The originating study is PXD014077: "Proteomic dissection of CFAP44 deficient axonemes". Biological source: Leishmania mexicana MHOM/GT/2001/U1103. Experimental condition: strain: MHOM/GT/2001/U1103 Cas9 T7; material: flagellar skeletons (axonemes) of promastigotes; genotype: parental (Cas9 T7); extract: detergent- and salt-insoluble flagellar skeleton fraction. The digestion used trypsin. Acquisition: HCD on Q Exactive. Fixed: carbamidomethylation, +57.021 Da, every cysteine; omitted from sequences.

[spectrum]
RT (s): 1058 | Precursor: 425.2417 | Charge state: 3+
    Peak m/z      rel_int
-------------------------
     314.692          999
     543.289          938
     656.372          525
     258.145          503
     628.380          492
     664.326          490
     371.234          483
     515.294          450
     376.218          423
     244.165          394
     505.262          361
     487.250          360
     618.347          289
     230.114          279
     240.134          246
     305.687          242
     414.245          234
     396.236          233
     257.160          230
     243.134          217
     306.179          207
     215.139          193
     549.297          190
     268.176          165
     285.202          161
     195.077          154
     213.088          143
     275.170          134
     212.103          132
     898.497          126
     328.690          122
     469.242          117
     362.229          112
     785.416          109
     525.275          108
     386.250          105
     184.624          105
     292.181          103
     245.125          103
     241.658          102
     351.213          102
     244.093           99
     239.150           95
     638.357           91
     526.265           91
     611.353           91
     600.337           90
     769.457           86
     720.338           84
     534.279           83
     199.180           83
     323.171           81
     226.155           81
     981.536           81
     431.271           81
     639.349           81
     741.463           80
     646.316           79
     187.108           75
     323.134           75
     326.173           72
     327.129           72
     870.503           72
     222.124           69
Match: RKEELLETQK
Est. probability: 99%
Other possibilities: none in contention
Modified residues: none
Elemental formula: C54H96N16O19
Theoretical neutral mass: 1272.7038 Da
Intensity explained: 57%
Cleavages seen: 7 of 9
Precursor neutral mass: 1272.703 Da
Order not shown by the fragments: R1-K2, Q9-K10
Peak identities: int TQ-H2O at 212.103; int EL-CO at 215.139; int TQ at 230.114; int EL at 243.134; y_2-H2O at 257.160; y_2-NH3 at 258.145; b_2-NH3 at 268.176; y_2 at 275.170; b_2 at 285.202; b_5++ at 328.690; y_3 at 376.218; a_3 at 386.250; b_3-H2O at 396.236; b_3 at 414.245; y_4-H2O at 487.250; y_4 at 505.262; a_4 at 515.294; b_4-H2O at 525.275; b_4-NH3 at 526.265; b_4 at 543.289; y_5-H2O at 600.337; y_5 at 618.347; a_5 at 628.380; b_5-H2O at 638.357; b_5-NH3 at 639.349; b_5 at 656.372; a_6 at 741.463; b_6 at 769.457; a_7 at 870.503; b_7 at 898.497; b_8-H2O at 981.536